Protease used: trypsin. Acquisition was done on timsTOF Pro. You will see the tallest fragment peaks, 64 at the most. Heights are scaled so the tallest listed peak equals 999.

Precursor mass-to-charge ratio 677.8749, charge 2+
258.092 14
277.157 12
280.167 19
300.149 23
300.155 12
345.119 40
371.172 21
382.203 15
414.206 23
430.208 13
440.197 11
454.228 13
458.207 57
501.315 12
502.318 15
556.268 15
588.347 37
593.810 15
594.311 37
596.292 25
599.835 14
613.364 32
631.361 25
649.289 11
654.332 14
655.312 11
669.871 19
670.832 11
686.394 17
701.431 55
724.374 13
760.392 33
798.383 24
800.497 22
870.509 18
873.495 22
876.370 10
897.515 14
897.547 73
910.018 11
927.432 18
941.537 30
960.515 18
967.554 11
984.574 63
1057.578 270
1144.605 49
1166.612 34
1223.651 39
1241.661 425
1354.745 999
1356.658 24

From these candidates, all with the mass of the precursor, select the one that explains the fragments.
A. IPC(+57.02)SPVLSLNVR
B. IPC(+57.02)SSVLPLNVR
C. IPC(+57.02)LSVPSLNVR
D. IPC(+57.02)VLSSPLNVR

Choice A (IPC(+57.02)SPVLSLNVR). Series b and y, matched ions: 11 for A, 7 for B, 6 for C and 5 for D.

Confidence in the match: confident
Peak annotations: 345.12: PC(+57.02)S internal; 371.17: b3; 430.21: a4; 440.20: b4-H2O; 458.21: b4; 501.32: y4; 588.35: y5; 654.33: b6; 701.43: y6; 800.50: y7; 897.55: y8; 967.55: y9-NH3; 984.57: y9; 1144.61: y10; 1223.65: y11-H2O; 1241.66: y11; 1354.75: precursor
Probably co-isolated: VAEPSLEEELLK (2+), giving 300.16: b3; 631.36: y5; 873.50: y7; 1057.58: y9